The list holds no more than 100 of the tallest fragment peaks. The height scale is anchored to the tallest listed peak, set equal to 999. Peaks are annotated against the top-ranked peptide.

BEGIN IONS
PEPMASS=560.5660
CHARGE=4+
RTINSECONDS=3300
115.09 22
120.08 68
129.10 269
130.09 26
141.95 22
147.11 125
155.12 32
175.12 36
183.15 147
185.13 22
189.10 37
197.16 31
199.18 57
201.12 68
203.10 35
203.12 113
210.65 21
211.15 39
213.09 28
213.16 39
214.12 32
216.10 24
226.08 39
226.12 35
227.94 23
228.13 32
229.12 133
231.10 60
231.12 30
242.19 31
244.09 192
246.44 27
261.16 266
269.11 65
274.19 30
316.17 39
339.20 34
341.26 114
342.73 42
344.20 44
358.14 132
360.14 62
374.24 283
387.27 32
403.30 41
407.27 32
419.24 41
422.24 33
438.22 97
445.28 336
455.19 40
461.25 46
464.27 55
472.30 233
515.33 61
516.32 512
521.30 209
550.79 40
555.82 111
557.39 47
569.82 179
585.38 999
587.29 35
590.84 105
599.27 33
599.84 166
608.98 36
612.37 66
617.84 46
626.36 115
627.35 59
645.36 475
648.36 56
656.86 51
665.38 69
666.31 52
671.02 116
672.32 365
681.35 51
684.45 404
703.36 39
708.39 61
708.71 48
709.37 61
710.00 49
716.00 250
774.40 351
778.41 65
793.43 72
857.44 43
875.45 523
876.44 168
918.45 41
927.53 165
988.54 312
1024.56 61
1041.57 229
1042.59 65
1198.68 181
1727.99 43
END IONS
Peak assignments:
| m/z | ion |
|---|---|
| 147.11 | y1 |
| 261.16 | y2 |
| 374.24 | y3 |
| 445.28 | y4 |
| 516.32 | y5 |
| 645.36 | y6 |
| 774.40 | y7 |
| 875.45 | y8 |
| 438.22 | y8(2+) |
| 988.54 | y9 |
| 1198.68 | y11 |
| 599.84 | y11(2+) |
| 656.86 | y12(2+) |
| 778.41 | y14(2+) |
| 242.19 | b2 |
| 341.26 | b3 |
| 472.30 | b4 |
| 585.38 | b5 |
| 684.45 | b6 |
| 342.73 | b6(2+) |
| 927.53 | b8 |
| 464.27 | b8(2+) |
| 1041.57 | b9 |
| 521.30 | b9(2+) |
| 569.82 | b10(2+) |
| 626.36 | b11(2+) |
| 129.10 | y1-18 |
| 130.09 | y1-17 |
| 627.35 | y6-18 |
| 857.44 | y8-18 |
| 590.84 | y11-18(2+) |
| 228.13 | b4-17(2+) |
| 1024.56 | b9-17 |
| 617.84 | b11-17(2+) |
| 557.39 | a5 |
| 183.15 | int(PL-28) |
| 203.10 | int(TE-28) |
| 203.12 | int(VM-28) |
| 211.15 | int(PL) |
| 213.09 | int(TE-18) |
| 213.16 | int(IV) |
| 214.12 | int(VN) |
| 216.10 | int(NE-28) |
| 226.08 | int(NE-18) |
| 231.10 | int(TE) |
| 231.12 | int(VM) |
| 244.09 | int(NE) |
| 344.20 | int(IVM) |
| 358.14 | int(NEN) |
| 360.14 | int(TEE) |
| 455.19 | int(NENP) |
Peptide call: KIVMLVNENPLLTEEAALNK [very high]
Elemental formula: C99H171N25O31S | Calculated mass: 2238.2294 Da | Share of listed intensity explained: 73% | Source protein: Ankyrin repeat and MYND domain-containing protein 2 (ANKMY2, Q8IV38) | Residues: 177-196 | Species: Homo sapiens | Observed mass: 2238.235 Da

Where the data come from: Taxonomy: Homo sapiens. Note that fragmentation was by HCD.